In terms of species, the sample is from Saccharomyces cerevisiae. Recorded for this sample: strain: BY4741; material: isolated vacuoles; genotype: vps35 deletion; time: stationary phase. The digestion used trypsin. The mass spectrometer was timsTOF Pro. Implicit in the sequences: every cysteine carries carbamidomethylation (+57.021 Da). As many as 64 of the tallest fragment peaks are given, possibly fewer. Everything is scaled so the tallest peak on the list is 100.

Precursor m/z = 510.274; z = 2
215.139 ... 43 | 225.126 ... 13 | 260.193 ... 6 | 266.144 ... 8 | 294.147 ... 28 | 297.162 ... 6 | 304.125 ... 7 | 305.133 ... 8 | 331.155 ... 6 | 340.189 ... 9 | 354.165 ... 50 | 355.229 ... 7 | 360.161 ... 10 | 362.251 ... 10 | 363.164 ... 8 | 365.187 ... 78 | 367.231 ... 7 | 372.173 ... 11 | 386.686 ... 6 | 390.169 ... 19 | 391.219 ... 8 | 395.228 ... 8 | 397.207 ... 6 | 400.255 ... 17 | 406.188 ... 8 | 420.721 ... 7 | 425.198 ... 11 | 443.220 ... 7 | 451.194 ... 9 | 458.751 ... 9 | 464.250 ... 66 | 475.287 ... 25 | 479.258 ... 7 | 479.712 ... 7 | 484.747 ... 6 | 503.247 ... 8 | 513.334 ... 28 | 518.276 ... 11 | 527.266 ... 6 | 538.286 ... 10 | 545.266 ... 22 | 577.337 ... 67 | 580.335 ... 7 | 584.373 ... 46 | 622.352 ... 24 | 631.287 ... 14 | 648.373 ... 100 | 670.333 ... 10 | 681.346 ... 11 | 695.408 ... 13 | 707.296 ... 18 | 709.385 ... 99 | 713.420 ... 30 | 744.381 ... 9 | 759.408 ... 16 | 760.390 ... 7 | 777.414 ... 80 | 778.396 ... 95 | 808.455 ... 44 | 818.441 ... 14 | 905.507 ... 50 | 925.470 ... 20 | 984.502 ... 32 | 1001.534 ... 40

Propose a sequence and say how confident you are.
- NPVSFNTLK (90%)

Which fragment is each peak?
709.39: y_6; 905.51: y_8; 808.46: y_7; 294.15: b_3-NH3; 475.29: y_4; 622.35: y_5; 545.27: b_5; 363.16: int FNT; 527.27: b_5-H2O; 260.19: y_2
Looks chimeric with: ELEALVAM(+15.99)K [z=2] - 365.19: y_3; 372.17: b_3; 464.25: y_4; 577.34: y_5; 648.37: y_6; 777.41: y_7